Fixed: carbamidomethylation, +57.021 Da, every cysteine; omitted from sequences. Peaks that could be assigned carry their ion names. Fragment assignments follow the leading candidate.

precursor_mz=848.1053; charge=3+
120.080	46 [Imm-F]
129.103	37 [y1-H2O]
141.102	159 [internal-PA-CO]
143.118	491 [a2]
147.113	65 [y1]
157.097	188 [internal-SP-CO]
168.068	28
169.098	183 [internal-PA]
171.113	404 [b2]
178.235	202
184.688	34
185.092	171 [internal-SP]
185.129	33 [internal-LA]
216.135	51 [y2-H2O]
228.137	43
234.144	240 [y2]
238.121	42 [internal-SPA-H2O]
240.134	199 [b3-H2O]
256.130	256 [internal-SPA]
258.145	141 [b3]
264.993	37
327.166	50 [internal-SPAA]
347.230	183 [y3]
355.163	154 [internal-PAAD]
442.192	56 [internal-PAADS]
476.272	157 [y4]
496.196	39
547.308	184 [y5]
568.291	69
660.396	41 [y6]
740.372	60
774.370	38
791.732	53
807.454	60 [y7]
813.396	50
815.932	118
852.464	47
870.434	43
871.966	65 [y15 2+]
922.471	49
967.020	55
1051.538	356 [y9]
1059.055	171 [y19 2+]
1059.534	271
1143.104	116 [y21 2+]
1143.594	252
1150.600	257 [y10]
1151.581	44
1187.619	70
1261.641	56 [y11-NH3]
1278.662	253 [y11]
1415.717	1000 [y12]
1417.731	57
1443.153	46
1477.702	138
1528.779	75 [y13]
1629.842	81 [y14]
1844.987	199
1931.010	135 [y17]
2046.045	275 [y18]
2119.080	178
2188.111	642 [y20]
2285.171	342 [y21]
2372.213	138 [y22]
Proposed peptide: AVSPAADSTLTIHQVEDFLAELSK
Confidence: 99%
Chemical formula: C112H180N28O39
Theoretical neutral mass: 2541.2962 Da
Precursor mass error: -0.9 ppm
Intensity explained: 77%
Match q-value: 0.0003
Protein: DNA ligase (LOC113496482, A0A7E5VT52)
Residues: 251-274
Order not fixed by the main ion series: A1-V2, S8-T9, E16-D17

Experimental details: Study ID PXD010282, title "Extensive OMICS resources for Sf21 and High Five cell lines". The study's record names Spodoptera frugiperda and Trichoplusia ni. The sample: strain: High Five; material: cells; extract: tryptic peptides, high pH reversed-phase prefractionated; method: MaxQuant Andromeda peak list, HCD FTMS. The peptides come from proteins digested with trypsin. The peak lists were processed by MaxQuant, which moves fragments of known charge to their 1+ m/z.